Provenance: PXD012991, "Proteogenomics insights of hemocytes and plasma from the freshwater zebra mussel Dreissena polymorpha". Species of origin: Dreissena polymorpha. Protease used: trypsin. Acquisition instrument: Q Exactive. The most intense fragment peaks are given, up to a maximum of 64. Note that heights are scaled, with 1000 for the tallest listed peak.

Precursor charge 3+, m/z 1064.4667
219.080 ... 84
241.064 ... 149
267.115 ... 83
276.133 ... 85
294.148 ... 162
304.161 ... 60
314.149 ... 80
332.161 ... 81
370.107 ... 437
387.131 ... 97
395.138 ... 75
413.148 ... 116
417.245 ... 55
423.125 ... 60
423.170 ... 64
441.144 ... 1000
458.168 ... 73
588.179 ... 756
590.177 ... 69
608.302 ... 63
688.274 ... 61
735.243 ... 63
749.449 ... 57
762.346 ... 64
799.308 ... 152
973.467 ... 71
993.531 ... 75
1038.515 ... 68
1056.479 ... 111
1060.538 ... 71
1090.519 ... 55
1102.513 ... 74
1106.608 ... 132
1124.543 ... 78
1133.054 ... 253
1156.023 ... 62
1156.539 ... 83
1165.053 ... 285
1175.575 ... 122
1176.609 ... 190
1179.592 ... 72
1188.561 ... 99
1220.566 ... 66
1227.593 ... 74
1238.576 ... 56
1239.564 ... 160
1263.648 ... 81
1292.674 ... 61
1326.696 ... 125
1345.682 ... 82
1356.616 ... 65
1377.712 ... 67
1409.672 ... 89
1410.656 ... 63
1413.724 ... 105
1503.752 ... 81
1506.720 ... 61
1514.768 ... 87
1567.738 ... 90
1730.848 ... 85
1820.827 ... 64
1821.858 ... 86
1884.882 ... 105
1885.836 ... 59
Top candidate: C[+39.9949]PESMFQPSFLGMESAGIHETTYNSIM[+15.9949]K (confidence 40%); else anything else (confidence 60%)
Measured neutral mass: 3190.378 Da
Peak assignments: 241.064: b2, 294.148: y2, 314.149: int. PSF-18, 332.161: int. PSF, 370.107: b3, 588.179: b5, 608.302: y5, 735.243: b6, 973.467: y8, 1038.515: y9-64, 1102.513: y9, 1156.539: y21-17^2+, 1165.053: y21^2+, 1175.575: y10-64, 1220.566: y22-17^2+, 1239.564: y10, 1345.682: y12-64, 1409.672: y12, 1503.752: y14-64, 1567.738: y14